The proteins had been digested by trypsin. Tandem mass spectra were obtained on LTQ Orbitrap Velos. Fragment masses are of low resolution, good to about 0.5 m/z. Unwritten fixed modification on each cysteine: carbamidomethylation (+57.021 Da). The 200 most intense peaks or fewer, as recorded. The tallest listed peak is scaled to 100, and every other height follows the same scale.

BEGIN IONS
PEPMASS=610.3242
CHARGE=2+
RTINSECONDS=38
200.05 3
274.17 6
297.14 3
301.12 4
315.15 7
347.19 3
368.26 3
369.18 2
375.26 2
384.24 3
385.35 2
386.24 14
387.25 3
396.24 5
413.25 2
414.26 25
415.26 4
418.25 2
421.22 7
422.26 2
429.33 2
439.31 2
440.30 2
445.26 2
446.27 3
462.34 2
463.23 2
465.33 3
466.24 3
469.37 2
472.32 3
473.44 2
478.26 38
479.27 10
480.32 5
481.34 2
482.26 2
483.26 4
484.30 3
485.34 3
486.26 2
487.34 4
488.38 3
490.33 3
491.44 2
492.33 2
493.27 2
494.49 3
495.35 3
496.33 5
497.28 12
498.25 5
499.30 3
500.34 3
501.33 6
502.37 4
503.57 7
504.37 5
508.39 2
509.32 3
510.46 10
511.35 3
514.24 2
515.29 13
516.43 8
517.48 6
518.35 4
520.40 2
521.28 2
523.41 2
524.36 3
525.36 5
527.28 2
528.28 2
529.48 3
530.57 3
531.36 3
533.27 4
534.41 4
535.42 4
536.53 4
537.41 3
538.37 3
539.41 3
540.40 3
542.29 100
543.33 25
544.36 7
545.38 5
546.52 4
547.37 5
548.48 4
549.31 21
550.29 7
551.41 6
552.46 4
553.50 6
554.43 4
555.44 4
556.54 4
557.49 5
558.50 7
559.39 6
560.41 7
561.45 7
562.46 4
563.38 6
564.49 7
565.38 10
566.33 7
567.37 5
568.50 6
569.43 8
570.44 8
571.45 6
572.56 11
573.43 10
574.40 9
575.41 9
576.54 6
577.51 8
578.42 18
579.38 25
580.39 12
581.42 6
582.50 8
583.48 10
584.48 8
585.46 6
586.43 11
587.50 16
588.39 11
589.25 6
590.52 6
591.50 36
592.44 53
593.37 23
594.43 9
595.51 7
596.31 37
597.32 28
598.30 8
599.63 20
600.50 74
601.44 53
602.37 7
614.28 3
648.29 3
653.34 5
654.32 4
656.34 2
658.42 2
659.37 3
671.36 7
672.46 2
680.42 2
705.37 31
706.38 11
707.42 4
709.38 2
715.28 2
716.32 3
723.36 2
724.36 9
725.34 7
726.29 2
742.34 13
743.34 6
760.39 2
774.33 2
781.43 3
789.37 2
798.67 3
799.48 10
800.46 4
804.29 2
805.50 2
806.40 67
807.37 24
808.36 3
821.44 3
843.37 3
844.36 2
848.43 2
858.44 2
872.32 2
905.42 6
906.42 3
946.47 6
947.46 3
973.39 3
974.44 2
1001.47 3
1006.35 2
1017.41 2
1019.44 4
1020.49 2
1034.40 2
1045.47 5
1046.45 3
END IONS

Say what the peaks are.
274.17 y2, 421.22 y3, 478.26 y4, 549.31 y5, 705.37 y7, 806.40 y8, 510.46 y10^2+, 315.15 b3, 414.26 b4, 515.29 b5, 671.36 b7, 742.34 b8, 799.48 b9, 946.47 b10, 297.14 b3-H2O, 396.24 b4-H2O, 497.28 b5-H2O, 596.31 b6-H2O, 653.34 b7-H2O, 724.36 b8-H2O, 781.43 b9-H2O, 386.24 a4, 487.34 a5, 415.26 b4 13C, 422.26 y3 13C, 479.27 y4 13C, 550.29 y5 13C, 672.46 b7 13C, 706.38 y7 13C, 743.34 b8 13C, 800.46 b9 13C, 807.37 y8 13C, 947.46 b10 13C

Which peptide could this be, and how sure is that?
LSNVTVGAGM(ox)VR - very high

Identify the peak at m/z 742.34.
Peak at m/z 742.34, assigned b8: the first 8 residues (LSNVTVGA), charge 1+.

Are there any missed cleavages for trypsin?
There are none.